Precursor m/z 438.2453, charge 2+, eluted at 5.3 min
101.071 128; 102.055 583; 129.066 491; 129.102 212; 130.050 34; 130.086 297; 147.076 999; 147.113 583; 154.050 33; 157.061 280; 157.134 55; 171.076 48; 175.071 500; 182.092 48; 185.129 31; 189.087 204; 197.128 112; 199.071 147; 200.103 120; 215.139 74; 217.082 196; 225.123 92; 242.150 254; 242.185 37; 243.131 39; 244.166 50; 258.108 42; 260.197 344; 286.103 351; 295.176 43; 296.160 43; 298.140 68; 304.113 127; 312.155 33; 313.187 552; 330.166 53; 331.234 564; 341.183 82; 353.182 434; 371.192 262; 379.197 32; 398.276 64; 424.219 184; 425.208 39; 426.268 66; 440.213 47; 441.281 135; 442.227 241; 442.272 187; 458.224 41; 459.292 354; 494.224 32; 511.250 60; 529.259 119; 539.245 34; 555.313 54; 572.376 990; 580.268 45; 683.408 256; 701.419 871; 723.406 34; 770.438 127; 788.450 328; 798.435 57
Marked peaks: y1 +K 147.113 | y2 +I 260.197 | y3 +A 331.234 | y4 +Q 459.292 | y5 +L 572.376 | y6 +E 701.419 | y7 +S 788.450 | b2 +SS 175.071 | b3 +E 304.113 | y1-H2O 129.102 | y1-NH3 130.086 | y2-H2O 242.185 | y4-H2O 441.281 | y6-H2O 683.408 | y7-H2O 770.438 | b2-H2O 157.061 | b3-H2O 286.103 | a2 147.076 | int(AI-CO) 157.134 | int(AI) 185.129 | int(SE-CO) 189.087 | int(SE-H2O) 199.071 | int(QA) 200.103 | int(SE) 217.082 | int(LQ) 242.150 | int(SEL-H2O) 312.155 | int(LQA) 313.187 | int(SEL) 330.166 | int(ELQ-H2O) 353.182 | int(ELQ) 371.192 | int(LQAI) 426.268 | int(ELQA) 442.227 | int(SELQ) 458.224 | Q immonium 101.071 | E immonium 102.055
Sequence: SSELQAIK 99%
Monoisotopic mass: 874.4760 Da
Precursor mass error: +0.1 ppm
Share of listed intensity explained: 82%
Cleavages seen: 7 of 7
Observed mass: 874.476 Da
Residues the ladder does not order: none

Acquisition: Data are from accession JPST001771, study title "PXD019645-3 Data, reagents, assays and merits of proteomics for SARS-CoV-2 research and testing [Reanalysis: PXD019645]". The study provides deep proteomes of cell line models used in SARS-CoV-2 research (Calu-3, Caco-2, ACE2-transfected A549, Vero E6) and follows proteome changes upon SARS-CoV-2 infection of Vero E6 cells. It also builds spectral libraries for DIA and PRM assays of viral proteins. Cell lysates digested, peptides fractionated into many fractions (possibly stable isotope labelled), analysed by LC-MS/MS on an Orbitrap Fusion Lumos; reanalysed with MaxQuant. Sample conditions: material: cells. Digestion was done with trypsin. The measurements were made on Orbitrap Fusion Lumos.